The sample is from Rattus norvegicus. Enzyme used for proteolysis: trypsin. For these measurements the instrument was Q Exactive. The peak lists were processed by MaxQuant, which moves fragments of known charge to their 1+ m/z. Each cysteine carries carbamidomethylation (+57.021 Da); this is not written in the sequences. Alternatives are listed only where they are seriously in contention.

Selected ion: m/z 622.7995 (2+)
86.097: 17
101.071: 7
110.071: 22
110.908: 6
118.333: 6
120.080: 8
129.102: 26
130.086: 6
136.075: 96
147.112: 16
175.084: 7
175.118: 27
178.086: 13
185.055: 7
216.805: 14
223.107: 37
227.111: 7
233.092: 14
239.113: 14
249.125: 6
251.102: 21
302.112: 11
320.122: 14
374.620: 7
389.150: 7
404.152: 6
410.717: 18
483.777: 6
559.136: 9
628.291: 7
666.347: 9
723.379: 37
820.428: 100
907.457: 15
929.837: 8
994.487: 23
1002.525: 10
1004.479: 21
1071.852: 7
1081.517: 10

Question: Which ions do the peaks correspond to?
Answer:
175.118  y1
666.347  y6
723.379  y7
820.428  y8
410.717  y8^2
907.457  y9
994.487  y10
1081.517  y11
251.102  b2
233.092  b2-H2O
320.122  b3-H2O
223.107  a2
136.075  immonium Y

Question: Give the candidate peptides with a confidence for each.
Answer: YSSSPGGAYVTR 0.99

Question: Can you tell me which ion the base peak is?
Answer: That's y8 at m/z 820.428, in other words the last 8 residues (PGGAYVTR), charge 1+.

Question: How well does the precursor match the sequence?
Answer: The mass error is +0.9 ppm, as the calculated m/z is 622.7989.

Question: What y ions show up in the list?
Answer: y1, y6, y7, y8, y9, y10 and y11.